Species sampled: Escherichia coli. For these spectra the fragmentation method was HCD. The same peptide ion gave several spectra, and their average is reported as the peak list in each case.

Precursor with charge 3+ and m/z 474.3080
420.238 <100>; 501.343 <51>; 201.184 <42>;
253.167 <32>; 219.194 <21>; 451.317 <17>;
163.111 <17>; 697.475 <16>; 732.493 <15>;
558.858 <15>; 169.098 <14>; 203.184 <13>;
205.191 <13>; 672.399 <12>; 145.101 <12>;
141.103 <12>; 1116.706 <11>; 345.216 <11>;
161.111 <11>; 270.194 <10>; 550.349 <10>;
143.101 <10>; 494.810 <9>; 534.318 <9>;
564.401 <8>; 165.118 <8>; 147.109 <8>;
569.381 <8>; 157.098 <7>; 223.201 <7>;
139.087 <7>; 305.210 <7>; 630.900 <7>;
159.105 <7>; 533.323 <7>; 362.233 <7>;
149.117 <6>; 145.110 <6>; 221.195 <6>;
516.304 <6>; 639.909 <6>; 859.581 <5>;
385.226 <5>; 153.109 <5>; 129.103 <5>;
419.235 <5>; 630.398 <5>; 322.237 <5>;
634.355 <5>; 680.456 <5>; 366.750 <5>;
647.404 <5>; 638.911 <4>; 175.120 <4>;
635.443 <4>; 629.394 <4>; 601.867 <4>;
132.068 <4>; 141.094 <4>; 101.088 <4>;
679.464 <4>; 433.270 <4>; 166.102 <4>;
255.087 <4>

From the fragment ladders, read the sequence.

Precursor (3+) at m/z 474.3080: neutral mass 1419.902 Da.

Reading from the C-terminal end, the y series starts at water plus a proton (19.018):
y1 451.317: +432.299 = K(+304.21)
y2 564.401: +113.084 = L/I
y3 635.443: +71.042 = A
y4 732.493: +97.050 = P
Mass difference, last y ion to MH+: 688.42 = a gap, not read here

From a start of one proton (1.007), the b ions read from the N-terminal end:
b1 420.238: +419.231 = D with the terminal +304.21
b2 533.323: +113.085 = L/I

Joining the ladders at b 533.323 and y 732.493: 156.10 = R

Matched peptide: [iTRAQ8plex]-DLRPALK[iTRAQ8plex]. Calculated mass: 1419.902 Da. Telling L from I takes more than these masses.

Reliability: 0.99
Fragment ions: {"420.24": "b1", "501.34": "y6^2", "451.32": "y1", "732.49": "y4", "672.40": "b3-NH3", "345.22": "b3^2", "564.40": "y2", "305.21": "tag ion", "533.32": "b2", "385.23": "b4-NH3^2", "366.75": "y4^2", "635.44": "y3"}